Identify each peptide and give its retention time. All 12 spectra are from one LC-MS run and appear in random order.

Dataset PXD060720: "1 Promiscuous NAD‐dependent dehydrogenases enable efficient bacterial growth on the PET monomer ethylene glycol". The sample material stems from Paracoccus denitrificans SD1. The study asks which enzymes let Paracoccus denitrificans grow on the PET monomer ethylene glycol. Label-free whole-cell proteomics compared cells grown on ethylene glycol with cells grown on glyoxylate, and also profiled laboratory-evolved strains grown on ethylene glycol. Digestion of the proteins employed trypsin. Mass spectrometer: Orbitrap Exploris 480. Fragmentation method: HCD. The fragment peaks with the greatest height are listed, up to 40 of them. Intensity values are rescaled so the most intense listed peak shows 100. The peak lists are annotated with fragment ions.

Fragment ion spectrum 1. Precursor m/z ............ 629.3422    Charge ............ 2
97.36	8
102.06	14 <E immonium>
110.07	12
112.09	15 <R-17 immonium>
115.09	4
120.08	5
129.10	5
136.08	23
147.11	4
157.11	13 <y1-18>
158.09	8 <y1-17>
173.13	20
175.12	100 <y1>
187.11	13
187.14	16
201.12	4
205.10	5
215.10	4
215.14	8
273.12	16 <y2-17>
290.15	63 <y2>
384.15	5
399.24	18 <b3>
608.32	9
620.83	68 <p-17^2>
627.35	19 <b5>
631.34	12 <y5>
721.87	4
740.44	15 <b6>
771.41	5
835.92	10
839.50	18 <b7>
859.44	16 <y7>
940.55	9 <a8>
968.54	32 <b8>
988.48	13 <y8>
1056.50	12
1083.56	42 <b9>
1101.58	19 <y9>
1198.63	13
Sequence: RIEVELVEDR (0.99)
Recorded at 40.7 min

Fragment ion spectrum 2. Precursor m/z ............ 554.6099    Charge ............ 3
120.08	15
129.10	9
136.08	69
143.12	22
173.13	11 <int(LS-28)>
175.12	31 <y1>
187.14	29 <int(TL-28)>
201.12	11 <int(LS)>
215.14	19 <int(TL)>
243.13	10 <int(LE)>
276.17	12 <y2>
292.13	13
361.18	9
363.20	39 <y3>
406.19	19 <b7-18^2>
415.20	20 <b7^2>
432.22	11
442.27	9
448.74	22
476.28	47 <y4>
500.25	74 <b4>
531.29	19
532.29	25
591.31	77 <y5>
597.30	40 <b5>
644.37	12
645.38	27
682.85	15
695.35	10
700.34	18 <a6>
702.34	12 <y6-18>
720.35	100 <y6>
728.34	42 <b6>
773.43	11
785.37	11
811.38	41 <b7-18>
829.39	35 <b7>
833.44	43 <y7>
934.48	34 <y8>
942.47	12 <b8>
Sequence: LRDDPMTLEDLSTR (0.99)
Looks chimeric with: GLYQIVAGER [z=2] - y3 361.18, y4 432.22, y5 531.29, y6 644.37
Recorded at 53.3 min

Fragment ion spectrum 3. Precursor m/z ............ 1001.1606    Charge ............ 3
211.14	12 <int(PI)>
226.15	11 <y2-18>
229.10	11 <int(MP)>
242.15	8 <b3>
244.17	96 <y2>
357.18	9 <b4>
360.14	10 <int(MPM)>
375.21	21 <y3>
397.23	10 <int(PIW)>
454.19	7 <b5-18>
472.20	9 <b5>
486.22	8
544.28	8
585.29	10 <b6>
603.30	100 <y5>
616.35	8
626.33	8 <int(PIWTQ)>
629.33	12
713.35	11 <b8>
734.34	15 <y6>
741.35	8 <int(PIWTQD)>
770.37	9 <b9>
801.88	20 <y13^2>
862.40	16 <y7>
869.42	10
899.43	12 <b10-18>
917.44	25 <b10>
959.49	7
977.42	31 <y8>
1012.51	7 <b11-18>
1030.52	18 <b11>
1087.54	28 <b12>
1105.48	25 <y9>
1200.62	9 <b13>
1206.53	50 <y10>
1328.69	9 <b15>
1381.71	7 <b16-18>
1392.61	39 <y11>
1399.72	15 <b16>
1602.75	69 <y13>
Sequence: AVADDLGAGFIGLGAAPIWTQDQMPMMPK (0.99)
Recorded at 109.0 min

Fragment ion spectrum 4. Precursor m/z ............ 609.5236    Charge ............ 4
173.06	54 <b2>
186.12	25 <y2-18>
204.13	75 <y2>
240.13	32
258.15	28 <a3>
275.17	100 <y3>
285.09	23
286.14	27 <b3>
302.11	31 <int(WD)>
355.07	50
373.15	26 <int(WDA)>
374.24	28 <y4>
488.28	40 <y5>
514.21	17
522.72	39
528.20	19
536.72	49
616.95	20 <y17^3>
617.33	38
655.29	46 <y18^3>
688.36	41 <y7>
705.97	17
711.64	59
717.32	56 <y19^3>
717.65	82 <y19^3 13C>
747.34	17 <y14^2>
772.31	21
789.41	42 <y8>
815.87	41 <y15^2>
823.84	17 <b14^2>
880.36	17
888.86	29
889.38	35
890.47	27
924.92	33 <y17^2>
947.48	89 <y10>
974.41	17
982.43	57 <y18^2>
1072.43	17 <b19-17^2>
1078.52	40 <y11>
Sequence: DGLWDAFHDYHMGTTAENVAGK (0.99)
Recorded at 75.0 min

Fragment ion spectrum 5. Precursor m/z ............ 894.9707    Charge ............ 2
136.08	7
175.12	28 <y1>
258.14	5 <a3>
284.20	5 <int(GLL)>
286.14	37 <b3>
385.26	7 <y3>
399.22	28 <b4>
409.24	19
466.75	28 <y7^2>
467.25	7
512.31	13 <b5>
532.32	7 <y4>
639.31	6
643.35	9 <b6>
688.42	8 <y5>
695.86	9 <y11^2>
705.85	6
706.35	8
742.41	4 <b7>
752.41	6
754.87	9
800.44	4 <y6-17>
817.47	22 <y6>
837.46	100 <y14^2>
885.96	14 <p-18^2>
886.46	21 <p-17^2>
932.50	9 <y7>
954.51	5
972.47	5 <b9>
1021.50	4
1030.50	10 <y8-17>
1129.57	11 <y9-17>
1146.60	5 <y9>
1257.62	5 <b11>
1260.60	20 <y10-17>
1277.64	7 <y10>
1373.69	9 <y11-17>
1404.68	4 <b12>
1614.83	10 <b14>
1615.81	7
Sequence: DGLLIMVDDERFPLR (0.99)
Recorded at 89.5 min

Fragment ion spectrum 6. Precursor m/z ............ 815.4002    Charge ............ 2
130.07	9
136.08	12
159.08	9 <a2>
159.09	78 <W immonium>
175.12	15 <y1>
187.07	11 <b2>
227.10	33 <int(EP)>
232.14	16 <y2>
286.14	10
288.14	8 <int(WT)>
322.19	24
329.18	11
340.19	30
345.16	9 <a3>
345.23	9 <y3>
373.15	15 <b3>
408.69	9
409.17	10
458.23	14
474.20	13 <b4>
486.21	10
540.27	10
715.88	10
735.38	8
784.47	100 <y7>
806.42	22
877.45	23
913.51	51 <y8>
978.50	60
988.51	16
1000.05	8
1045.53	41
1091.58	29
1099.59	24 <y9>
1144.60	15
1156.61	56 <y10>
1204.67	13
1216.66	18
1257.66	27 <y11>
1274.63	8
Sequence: GEWTGWEPTQLLGR (0.99)
Looks chimeric with: EAPELLTAANALDFR [z=2] - y2 322.19, b5 540.27, y6 735.38, y7 806.42, y8 877.45, y9 978.50, y10 1091.58, y11 1204.67
Recorded at 85.8 min

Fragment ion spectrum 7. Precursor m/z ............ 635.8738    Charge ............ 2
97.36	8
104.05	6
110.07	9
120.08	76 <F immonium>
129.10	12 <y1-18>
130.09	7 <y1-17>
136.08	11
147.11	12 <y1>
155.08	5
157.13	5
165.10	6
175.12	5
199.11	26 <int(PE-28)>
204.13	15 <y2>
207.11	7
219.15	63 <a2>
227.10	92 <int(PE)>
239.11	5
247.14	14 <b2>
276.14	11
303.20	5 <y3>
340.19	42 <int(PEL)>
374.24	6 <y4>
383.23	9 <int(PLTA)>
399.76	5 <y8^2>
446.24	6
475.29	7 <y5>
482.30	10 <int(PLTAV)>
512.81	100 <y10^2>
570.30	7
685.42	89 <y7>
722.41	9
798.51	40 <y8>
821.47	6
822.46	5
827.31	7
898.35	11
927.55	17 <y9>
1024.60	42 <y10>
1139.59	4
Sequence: FVPELPLTAVGK (0.99)
Looks chimeric with: THEQSEDAIFQLGPYTFKPAMK [z=4] - b2 239.11, y4 446.24, y7 822.46, b8 898.35, y10 1139.59
Recorded at 77.8 min

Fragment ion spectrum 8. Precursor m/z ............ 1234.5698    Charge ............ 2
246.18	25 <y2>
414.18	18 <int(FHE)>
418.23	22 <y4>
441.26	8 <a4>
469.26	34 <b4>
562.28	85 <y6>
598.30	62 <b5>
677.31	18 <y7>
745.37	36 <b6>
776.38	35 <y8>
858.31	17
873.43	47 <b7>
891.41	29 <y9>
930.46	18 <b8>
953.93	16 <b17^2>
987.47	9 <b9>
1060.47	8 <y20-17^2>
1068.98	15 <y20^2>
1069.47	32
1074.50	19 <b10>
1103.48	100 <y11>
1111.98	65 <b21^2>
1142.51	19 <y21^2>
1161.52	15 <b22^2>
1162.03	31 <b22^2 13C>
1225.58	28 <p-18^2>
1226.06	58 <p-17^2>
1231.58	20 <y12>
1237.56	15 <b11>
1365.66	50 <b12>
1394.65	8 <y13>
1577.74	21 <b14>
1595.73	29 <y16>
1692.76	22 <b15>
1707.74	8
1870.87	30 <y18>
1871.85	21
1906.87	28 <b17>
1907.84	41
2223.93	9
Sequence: AIFHEFQGGSYKPDDVDGSGDVK (0.99)
Recorded at 45.9 min

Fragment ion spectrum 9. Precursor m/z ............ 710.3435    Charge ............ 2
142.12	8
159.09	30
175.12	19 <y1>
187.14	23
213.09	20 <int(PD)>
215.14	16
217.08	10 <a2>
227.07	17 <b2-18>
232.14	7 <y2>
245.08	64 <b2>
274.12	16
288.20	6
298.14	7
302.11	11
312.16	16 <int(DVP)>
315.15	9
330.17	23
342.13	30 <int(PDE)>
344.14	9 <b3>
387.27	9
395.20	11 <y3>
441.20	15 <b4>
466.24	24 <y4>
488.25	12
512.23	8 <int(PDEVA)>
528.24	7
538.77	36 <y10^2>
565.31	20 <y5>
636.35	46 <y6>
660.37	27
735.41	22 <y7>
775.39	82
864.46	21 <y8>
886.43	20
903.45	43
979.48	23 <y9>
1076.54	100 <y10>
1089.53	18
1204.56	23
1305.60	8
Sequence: EDVPDEVAVAYGR (0.99)
Recorded at 46.7 min

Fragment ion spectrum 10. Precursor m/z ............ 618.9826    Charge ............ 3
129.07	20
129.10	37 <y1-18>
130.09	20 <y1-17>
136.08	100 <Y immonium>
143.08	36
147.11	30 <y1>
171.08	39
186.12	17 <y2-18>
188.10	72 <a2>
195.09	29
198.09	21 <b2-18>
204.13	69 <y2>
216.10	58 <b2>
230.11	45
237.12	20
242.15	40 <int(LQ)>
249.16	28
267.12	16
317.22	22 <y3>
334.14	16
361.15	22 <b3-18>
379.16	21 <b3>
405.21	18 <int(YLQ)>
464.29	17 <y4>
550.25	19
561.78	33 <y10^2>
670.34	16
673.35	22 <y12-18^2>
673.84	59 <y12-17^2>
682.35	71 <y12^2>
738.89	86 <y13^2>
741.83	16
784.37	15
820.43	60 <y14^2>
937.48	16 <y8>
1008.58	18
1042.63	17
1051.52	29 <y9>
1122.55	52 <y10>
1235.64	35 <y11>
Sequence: NTYLQLANSDRDFLGK (0.99)
Recorded at 62.7 min

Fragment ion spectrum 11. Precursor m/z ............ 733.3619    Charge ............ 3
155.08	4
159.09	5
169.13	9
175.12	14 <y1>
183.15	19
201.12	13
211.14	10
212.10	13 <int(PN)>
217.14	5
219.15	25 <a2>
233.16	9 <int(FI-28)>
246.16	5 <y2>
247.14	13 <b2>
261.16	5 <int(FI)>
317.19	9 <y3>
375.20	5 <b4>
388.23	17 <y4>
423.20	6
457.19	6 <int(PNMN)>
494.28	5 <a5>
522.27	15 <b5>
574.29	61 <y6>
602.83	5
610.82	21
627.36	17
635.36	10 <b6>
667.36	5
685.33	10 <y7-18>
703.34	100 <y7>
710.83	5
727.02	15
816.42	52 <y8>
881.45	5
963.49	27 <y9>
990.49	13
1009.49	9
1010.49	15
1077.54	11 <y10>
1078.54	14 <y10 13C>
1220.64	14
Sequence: FVAGFIGSPNMNFIEGEAAAR (0.99)
Recorded at 91.4 min

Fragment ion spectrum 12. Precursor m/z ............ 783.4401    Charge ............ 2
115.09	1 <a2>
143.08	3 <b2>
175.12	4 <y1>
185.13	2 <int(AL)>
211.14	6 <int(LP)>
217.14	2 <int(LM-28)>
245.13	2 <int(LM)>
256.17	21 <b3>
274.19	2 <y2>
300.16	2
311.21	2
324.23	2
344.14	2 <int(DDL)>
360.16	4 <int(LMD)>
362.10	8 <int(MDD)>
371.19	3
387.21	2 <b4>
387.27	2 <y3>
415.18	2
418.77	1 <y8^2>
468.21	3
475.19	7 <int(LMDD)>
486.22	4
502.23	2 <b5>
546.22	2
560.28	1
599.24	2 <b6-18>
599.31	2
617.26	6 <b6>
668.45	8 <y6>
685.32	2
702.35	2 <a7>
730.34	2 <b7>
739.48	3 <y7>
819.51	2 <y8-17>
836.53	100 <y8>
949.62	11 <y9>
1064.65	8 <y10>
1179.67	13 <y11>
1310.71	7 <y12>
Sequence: AALMDDLPAPALIVR (0.99)
Recorded at 91.0 min